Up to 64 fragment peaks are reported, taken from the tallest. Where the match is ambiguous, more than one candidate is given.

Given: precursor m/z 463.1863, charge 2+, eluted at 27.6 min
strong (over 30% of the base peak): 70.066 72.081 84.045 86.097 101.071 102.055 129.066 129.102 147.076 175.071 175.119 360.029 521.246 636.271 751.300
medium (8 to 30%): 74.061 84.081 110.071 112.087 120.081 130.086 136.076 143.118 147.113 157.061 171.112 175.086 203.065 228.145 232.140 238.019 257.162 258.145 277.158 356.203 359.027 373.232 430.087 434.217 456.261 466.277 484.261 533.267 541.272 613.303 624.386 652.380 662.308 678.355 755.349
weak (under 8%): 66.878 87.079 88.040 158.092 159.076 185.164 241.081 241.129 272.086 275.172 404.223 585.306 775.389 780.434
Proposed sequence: SSDDSW[+15.9949]GR 0.90
Elemental formula: C36H52N12O17; Calculated mass: 924.3573 Da; Explained intensity: 24%; Backbone bonds with an ion: 6 of 7; Order not fixed by the main ion series: none
Fragment annotation: D immonium at 88.040; R-NH3 immonium at 112.087; a2 at 147.076; b2-H2O at 157.061; y1-NH3 at 158.092; b2 at 175.071; y1 at 175.119; y2 at 232.140; b3-H2O at 272.086; y3 at 434.217; y4 at 521.246; y5 at 636.271; y6 at 751.300

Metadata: Sample: Mus musculus. Experimental condition: strain: Pkd1 flox/flox; Pax8rtTA; TetOCre; material: primary kidney cell culture; extract: anti-Anks3 immunoprecipitate, 75 kDa gel band. The sample was digested using trypsin. The experiment used Q Exactive Plus as its mass spectrometer.